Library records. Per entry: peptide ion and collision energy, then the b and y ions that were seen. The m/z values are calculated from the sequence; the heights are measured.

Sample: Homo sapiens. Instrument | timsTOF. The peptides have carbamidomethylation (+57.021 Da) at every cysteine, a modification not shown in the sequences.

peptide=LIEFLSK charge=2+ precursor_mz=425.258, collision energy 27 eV
<mz>227.175</mz><i>73</i> = b2 / <mz>234.145</mz><i>100</i> = y2 / <mz>347.229</mz><i>63</i> = y3 / <mz>356.218</mz><i>46</i> = b3 / <mz>494.297</mz><i>50</i> = y4 / <mz>623.340</mz><i>87</i> = y5 / <mz>736.424</mz><i>65</i> = y6

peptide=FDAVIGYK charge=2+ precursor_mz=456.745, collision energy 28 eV
<mz>263.103</mz><i>58</i> = b2 / <mz>310.176</mz><i>14</i> = y2 / <mz>334.140</mz><i>52</i> = b3 / <mz>367.198</mz><i>59</i> = y3 / <mz>433.208</mz><i>16</i> = b4 / <mz>480.282</mz><i>72</i> = y4 / <mz>579.350</mz><i>15</i> = y5 / <mz>603.314</mz><i>22</i> = b6
<mz>650.387</mz><i>100</i> = y6 / <mz>765.414</mz><i>97</i> = y7 / <mz>766.377</mz><i>13</i> = b7

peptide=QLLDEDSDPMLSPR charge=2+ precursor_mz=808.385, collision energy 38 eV
<mz>242.150</mz><i>48</i> = b2 / <mz>272.172</mz><i>35</i> = y2 / <mz>355.234</mz><i>53</i> = b3 / <mz>359.204</mz><i>71</i> = y3 / <mz>470.261</mz><i>17</i> = b4 / <mz>603.328</mz><i>34</i> = y5 / <mz>700.381</mz><i>19</i> = y6 / <mz>714.330</mz><i>48</i> = b6
<mz>801.362</mz><i>50</i> = b7 / <mz>902.440</mz><i>100</i> = y8 / <mz>916.389</mz><i>20</i> = b8 / <mz>1013.442</mz><i>13</i> = b9 / <mz>1017.467</mz><i>30</i> = y9 / <mz>1146.510</mz><i>32</i> = y10 / <mz>1257.567</mz><i>30</i> = b11 / <mz>1261.536</mz><i>26</i> = y11
<mz>1344.599</mz><i>39</i> = b12

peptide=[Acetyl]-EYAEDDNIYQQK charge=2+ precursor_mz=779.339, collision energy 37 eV
<mz>335.124</mz><i>85</i> = b2 / <mz>403.230</mz><i>55</i> = y3 / <mz>406.161</mz><i>56</i> = b3 / <mz>566.293</mz><i>61</i> = y4 / <mz>650.230</mz><i>28</i> = b5 / <mz>679.377</mz><i>62</i> = y5 / <mz>793.420</mz><i>86</i> = y6 / <mz>879.300</mz><i>26</i> = b7
<mz>908.447</mz><i>36</i> = y7 / <mz>992.384</mz><i>52</i> = b8 / <mz>1023.474</mz><i>100</i> = y8 / <mz>1152.517</mz><i>34</i> = y9 / <mz>1155.448</mz><i>52</i> = b9 / <mz>1223.554</mz><i>63</i> = y10 / <mz>1386.617</mz><i>73</i> = y11

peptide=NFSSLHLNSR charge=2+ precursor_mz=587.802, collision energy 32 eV
<mz>262.119</mz><i>39</i> = b2 / <mz>262.151</mz><i>17</i> = y2 / <mz>349.151</mz><i>28</i> = b3 / <mz>376.194</mz><i>100</i> = y3 / <mz>489.278</mz><i>66</i> = y4 / <mz>626.337</mz><i>100</i> = y5 / <mz>686.326</mz><i>17</i> = b6 / <mz>739.421</mz><i>60</i> = y6
<mz>799.410</mz><i>27</i> = b7 / <mz>826.453</mz><i>39</i> = y7 / <mz>913.453</mz><i>30</i> = b8 / <mz>913.485</mz><i>64</i> = y8

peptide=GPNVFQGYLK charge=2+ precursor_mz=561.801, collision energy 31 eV
<mz>260.197</mz><i>22</i> = y2 / <mz>269.124</mz><i>32</i> = b3 / <mz>368.193</mz><i>36</i> = b4 / <mz>423.260</mz><i>20</i> = y3 / <mz>480.282</mz><i>39</i> = y4 / <mz>515.261</mz><i>18</i> = b5 / <mz>608.340</mz><i>51</i> = y5 / <mz>643.320</mz><i>18</i> = b6
<mz>700.341</mz><i>12</i> = b7 / <mz>755.409</mz><i>100</i> = y6 / <mz>854.477</mz><i>29</i> = y7 / <mz>863.405</mz><i>13</i> = b8 / <mz>968.520</mz><i>14</i> = y8 / <mz>976.489</mz><i>9</i> = b9

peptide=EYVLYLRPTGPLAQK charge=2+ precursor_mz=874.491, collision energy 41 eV
<mz>392.182</mz><i>100</i> = b3 / <mz>505.266</mz><i>63</i> = b4 / <mz>556.345</mz><i>55</i> = y5 / <mz>613.367</mz><i>30</i> = y6 / <mz>668.329</mz><i>50</i> = b5 / <mz>781.413</mz><i>35</i> = b6 / <mz>811.467</mz><i>77</i> = y8 / <mz>937.514</mz><i>27</i> = b7
<mz>967.568</mz><i>36</i> = y9 / <mz>1080.652</mz><i>38</i> = y10 / <mz>1135.615</mz><i>37</i> = b9 / <mz>1243.716</mz><i>27</i> = y11 / <mz>1473.810</mz><i>62</i> = b13